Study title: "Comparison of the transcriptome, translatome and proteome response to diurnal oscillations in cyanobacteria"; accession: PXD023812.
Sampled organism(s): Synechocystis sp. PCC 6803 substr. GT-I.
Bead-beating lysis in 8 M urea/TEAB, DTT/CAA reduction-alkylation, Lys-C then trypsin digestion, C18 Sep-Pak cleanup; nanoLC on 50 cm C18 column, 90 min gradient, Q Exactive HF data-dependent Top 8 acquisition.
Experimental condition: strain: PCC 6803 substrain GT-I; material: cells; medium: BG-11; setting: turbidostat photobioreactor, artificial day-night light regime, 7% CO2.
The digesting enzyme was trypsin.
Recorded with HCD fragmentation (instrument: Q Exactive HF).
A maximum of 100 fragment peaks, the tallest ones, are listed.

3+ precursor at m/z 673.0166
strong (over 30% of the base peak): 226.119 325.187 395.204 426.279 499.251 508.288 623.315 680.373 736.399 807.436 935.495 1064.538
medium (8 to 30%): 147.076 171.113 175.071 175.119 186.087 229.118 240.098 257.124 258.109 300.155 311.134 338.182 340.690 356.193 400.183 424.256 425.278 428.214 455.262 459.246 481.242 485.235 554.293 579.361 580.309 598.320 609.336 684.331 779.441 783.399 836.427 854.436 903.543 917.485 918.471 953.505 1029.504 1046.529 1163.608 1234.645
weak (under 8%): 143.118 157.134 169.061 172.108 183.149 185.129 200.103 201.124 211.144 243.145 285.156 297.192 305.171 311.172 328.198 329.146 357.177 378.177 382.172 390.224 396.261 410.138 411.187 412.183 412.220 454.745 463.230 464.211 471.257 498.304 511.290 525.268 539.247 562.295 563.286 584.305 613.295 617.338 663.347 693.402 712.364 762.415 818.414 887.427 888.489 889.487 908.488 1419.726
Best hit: SSPQVVGQAVEQALDLGYR
Confidence: 0.99
Mods: none
Formula: C87H141N25O30
Theoretical neutral mass: 2016.0276 Da
Precursor error: +0.2 ppm
Bonds covered: 15 of 18
Source protein: Aldo/keto reductase slr0942 (slr0942, P74308)
Position in protein: 31-49
Order not fixed by the main ion series: P3-Q4, G7-Q8
Peak assignments: 736.40 (y6) | 807.44 (y7) | 1064.54 (y9) | 623.32 (y5) | 508.29 (y4) | 935.50 (y8) | 226.12 (PQ internal) | 395.20 (y3) | 325.19 (PQV internal) | 499.25 (b5) | 257.12 (GQA internal) | 424.26 (PQVV internal) | 609.34 (PQVVGQ internal) | 854.44 (b9) | 598.32 (b6) | 240.10 (EQ-H2O internal) | 1163.61 (y10) | 186.09 (GQ internal) | 918.47 (y8-NH3) | 400.18 (b4) | 356.19 (VGQA internal) | 175.12 (y1) | 1234.65 (y11) | 459.25 (y8-H2O++) | 1046.53 (y9-H2O) | 580.31 (b6-H2O) | 258.11 (EQ internal) | 147.08 (a2) | 481.24 (b5-H2O) | 338.18 (y2) | 783.40 (b8) | 229.12 (VE internal) | 311.13 (EQA-H2O internal) | 428.21 (QAVE internal) | 917.49 (y8-H2O) | 175.07 (b2) | 836.43 (b9-H2O) | 300.16 (AVE internal) | 171.11 (AV internal) | 953.51 (b10) | 201.12 (VE-CO internal) | 285.16 (VGQ internal) | 143.12 (AV-CO internal) | 382.17 (b4-H2O) | 200.10 (QA internal) | 1419.73 (y13) | 157.13 (AL-CO internal) | 172.11 (QA-CO internal) | 185.13 (AL internal) | 378.18 (y3-NH3) | 471.26 (a5) | 412.22 (SPQV internal) | 357.18 (VEQ internal) | 329.15 (EQA internal)